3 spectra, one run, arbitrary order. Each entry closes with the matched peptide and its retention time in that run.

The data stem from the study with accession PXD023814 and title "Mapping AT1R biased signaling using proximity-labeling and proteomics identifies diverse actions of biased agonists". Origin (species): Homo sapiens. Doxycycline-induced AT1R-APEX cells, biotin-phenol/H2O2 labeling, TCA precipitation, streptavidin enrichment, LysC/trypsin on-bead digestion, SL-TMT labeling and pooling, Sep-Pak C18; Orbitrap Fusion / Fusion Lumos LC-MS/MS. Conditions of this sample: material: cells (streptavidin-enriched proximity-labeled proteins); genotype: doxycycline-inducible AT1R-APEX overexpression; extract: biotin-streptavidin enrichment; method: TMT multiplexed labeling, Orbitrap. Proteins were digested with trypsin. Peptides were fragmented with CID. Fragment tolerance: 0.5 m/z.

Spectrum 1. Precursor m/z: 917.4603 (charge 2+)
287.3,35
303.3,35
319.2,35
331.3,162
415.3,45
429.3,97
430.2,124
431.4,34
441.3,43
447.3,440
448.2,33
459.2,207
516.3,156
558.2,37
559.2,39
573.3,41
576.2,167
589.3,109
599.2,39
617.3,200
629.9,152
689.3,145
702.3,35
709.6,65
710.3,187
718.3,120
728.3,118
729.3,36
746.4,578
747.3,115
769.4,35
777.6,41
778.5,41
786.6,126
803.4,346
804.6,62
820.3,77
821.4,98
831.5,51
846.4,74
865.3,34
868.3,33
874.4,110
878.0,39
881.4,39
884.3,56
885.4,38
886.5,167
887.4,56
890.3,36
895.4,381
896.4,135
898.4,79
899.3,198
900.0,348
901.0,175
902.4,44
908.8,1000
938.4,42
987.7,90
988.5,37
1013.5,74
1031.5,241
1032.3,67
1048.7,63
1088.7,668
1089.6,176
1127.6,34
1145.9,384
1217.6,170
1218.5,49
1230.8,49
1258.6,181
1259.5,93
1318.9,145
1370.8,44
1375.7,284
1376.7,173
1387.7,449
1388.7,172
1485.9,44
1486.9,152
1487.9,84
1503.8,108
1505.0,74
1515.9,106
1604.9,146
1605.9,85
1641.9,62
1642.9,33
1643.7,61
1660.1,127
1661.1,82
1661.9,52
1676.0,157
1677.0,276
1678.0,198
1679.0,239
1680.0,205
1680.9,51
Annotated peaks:
mz,ion
319.2,y3 +GSR
447.3,y4 +Q
576.2,y5 +E
689.3,y6 +L
1088.7,y10
1217.6,y11 +E
1375.7,y13 +GT
1503.8,y14 +Q
331.3,b1 +[TMT6plex]-T
459.2,b2 +Q
516.3,b3 +G
617.3,b4 +T
746.4,b5 +E
1258.6,b10
1387.7,b11 +E
1515.9,b12 +Q
429.3,y4-H2O
430.2,y4-NH3
559.2,y5-NH3
441.3,b2-H2O
728.3,b5-H2O
1127.6,b9-H2O
1370.8,b11-NH3
1641.9,b14-H2O
303.3,a1
589.3,a4
1230.8,a10
803.4,y7 or b6
1031.5,y9 or b8
908.8,prec-H2O 2+
448.2,y4 isotope
729.3,b5-H2O isotope
747.3,b5 isotope
1089.6,y10 isotope
1218.5,y11 isotope
1259.5,b10 isotope
1376.7,y13 isotope
1388.7,b11 isotope
1505.0,y14 isotope
Assignment: [TMT6plex]-TQGTEGDLNLEQGSR
Certainty: almost certain
RT (min): 11.5

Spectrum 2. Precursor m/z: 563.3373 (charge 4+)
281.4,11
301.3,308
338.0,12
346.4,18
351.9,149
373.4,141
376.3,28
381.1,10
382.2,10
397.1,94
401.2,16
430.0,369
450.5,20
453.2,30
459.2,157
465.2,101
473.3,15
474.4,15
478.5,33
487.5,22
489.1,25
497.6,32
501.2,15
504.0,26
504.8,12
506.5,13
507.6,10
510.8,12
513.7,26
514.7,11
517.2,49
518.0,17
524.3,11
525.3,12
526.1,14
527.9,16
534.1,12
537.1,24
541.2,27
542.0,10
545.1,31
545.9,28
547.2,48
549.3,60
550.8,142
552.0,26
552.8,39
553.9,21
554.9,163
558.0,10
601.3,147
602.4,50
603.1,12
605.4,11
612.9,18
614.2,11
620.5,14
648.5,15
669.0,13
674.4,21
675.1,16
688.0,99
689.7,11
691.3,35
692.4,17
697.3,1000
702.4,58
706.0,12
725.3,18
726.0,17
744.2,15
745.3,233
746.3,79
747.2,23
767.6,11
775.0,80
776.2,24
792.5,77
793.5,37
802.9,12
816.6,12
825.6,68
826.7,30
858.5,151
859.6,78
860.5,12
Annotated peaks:
mz,ion
376.3,y1 +K[TMT6plex]
601.3,y3 +PQ
301.3,y3 2+
702.4,y4 +T
351.9,y4 2+
697.3,y11 2+
674.4,b4
745.3,b5 +A
373.4,b5 2+
858.5,b6 +L
430.0,b6 2+
775.0,b13 2+
688.0,y11-H2O 2+
602.4,y3 isotope
746.3,b5 isotope
859.6,b6 isotope
Assignment: [TMT6plex]-DESLALPAVNPLVTPQK[TMT6plex]
Certainty: highly likely
RT (min): 64.4

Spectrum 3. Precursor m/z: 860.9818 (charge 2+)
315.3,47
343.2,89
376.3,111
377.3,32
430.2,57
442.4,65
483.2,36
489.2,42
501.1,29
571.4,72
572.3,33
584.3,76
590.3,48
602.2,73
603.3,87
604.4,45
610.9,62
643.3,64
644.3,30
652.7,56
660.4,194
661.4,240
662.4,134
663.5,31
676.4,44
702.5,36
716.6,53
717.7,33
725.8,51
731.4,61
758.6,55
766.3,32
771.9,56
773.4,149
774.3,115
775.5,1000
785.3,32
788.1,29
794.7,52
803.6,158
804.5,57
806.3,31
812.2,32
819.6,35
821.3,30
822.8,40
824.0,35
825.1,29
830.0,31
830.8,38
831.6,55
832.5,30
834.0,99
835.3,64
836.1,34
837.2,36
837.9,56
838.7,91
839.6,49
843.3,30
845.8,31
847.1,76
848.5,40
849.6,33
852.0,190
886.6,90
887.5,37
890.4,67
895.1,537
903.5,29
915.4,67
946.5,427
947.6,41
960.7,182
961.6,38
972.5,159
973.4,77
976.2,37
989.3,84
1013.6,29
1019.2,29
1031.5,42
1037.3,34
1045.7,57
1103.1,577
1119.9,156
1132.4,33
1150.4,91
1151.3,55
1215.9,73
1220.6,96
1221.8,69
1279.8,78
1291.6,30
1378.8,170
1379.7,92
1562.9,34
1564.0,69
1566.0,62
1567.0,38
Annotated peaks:
mz,ion
676.4,y6
775.5,y7 +V
1378.8,y12
343.2,b1 +[TMT6plex]-I
442.4,b2 +V
571.4,b3 +E
702.5,b4 +M
831.6,b5 +E
946.5,b6 +D
1045.7,b7 +V
376.3,y3-NH3
315.3,a1
803.6,a5
852.0,prec-H2O 2+
377.3,y3-NH3 isotope
572.3,b3 isotope
832.5,b5 isotope
947.6,b6 isotope
1379.7,y12 isotope
Assignment: [TMT6plex]-IVEMEDVGLLFAR
Certainty: almost certain
RT (min): 79.9